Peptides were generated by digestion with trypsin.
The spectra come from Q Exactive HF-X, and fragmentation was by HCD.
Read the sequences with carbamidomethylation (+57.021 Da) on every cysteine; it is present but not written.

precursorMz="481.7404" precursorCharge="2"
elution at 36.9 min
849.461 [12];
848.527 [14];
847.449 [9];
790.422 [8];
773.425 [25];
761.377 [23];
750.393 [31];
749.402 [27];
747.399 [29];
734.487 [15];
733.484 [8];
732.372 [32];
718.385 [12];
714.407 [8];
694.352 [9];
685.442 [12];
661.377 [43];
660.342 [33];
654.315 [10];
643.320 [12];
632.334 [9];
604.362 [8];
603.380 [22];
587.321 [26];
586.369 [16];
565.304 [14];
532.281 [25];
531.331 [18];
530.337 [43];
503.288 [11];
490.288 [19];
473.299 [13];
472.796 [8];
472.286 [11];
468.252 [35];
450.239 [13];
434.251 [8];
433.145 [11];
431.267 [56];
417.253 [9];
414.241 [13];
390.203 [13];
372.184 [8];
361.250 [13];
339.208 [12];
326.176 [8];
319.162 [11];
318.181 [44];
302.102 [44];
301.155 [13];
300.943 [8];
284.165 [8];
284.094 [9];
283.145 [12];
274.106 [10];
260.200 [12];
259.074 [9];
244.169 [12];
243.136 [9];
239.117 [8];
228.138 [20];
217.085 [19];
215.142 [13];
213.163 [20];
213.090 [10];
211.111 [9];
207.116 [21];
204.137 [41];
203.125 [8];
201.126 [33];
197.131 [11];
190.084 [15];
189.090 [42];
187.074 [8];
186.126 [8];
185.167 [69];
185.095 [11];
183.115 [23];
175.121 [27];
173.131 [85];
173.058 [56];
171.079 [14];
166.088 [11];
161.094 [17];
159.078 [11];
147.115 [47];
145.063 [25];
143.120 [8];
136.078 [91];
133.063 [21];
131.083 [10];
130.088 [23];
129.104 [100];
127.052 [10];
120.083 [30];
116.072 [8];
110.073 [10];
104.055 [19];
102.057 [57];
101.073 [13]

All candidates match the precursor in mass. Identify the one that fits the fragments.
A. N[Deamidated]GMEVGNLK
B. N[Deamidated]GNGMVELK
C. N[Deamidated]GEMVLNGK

Chosen: C (N[Deamidated]GEMVLNGK). Matched b and y ions stand at 8 for A, 5 for B and 11 for C.

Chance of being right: 0.99
Annotated peaks: 102.057 = immonium E; 104.055 = immonium M; 129.104 = y1-H2O; 130.088 = y1-NH3; 145.063 = a2; 147.115 = y1; 173.058 = b2; 186.126 = y2-H2O; 204.137 = y2; 274.106 = a3; 284.094 = b3-H2O; 301.155 = y3-NH3; 302.102 = b3; 318.181 = y3; 414.241 = y4-NH3; 431.267 = y4; 433.145 = b4; 530.337 = y5; 661.377 = y6; 790.422 = y7; 847.449 = y8